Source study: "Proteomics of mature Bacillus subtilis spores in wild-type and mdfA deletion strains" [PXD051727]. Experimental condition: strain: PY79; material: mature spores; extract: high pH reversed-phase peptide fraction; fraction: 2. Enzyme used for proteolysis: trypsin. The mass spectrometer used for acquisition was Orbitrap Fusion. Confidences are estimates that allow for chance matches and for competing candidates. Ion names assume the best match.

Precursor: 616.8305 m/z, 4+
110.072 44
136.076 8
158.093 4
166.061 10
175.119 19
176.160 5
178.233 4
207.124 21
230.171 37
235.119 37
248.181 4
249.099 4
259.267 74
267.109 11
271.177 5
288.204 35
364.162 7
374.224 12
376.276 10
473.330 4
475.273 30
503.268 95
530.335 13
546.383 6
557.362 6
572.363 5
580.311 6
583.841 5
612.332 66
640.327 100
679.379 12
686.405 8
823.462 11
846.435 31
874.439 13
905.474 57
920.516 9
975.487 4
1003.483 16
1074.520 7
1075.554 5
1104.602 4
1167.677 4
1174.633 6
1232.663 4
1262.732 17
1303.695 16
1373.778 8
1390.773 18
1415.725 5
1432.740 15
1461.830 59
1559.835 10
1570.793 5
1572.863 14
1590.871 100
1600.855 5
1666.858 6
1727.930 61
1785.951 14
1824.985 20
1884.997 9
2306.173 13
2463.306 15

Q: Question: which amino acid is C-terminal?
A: Arginine, symbol R.

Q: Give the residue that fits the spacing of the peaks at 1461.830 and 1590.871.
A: The gap comes to 129.041. The residue that fits is glutamate (E), residue mass 129.043.

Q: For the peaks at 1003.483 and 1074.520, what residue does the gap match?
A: Between the peaks lies a gap of 71.037, matching alanine (A), for which the residue mass is 71.037.

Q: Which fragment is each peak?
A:
175.119 → y1 +R
288.204 → y2 +L
580.311 → y4 +YE
679.379 → y5 +V
905.474 → y7 +PE
1262.732 → y8 +K(+229.16)
1461.830 → y10 +AQ
1590.871 → y11 +E
1727.930 → y12 +H
1824.985 → y13 +P
374.224 → b2 +(+229.16)-GS
503.268 → b3 +E
640.327 → b4 +H
874.439 → b6 +PH
1003.483 → b7 +E
1074.520 → b8 +A
1559.835 → b10 +QK(+229.16)
1884.997 → b13 +PEV
158.093 → y1-NH3
271.177 → y2-NH3
1572.863 → y11-H2O
475.273 → a3
975.487 → a7
612.332 → prec-H2O++++
1232.663 → prec++
207.124 → internal-HP-CO
235.119 → internal-HP
249.099 → internal-EH-H2O
267.109 → internal-EH
364.162 → internal-EHP
557.362 → internal-AQK(+229.16)
686.405 → internal-EAQK(+229.16)
920.516 → internal-PHEAQK(+229.16)
110.072 → immonium H
136.076 → immonium Y
230.171 → tag ion

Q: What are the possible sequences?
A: (+229.16)-GSEHPHEAQK(+229.16)PEVYELR (99%)

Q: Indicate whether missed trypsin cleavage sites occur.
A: None present.

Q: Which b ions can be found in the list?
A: b2, b3, b4, b6, b7, b8, b10 and b13.

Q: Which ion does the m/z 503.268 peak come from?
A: Ion: b3. m/z: 503.268. Corresponds to the first 3 residues (GSE), charge 1+.

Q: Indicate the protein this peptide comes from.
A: Large ribosomal subunit protein uL13 (rplM, P70974), residues 128 to 144.